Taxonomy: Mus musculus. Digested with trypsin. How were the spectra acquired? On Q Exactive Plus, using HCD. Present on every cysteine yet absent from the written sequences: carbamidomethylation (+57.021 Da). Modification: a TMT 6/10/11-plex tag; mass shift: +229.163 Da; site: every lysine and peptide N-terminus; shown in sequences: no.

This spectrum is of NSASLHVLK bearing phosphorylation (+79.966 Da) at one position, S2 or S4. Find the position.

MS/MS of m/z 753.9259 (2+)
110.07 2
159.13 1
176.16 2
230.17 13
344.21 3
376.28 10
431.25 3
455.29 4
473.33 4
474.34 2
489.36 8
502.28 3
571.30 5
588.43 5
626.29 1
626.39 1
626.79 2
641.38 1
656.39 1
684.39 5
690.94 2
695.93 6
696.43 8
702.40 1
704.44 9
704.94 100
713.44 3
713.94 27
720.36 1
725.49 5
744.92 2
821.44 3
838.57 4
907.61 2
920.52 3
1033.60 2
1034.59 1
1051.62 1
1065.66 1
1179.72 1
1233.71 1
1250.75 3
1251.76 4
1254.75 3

S4 bears the modification, and the peptide is NSAS[Phospho]LHVLK. The evidence from b2+ at 431.25 and b3+ at 502.28 fits S4 and not S2.

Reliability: almost certain
Annotated peaks: 376.28 (y1+) | 489.36 (y2+) | 588.43 (y3+) | 725.49 (y4+) | 838.57 (y5+) | 344.21 (b1+) | 431.25 (b2+) | 502.28 (b3+) | 1065.66 (y8-H3PO4+) | 571.30 (b4-H3PO4+) | 684.39 (b5-H3PO4+) | 821.44 (b6-H3PO4+) | 920.52 (b7-H3PO4+) | 1033.60 (b8-H3PO4+) | 704.94 (precursor-H3PO4++) | 744.92 (precursor-H2O++) | 110.07 (Imm-H) | 230.17 (tag ion)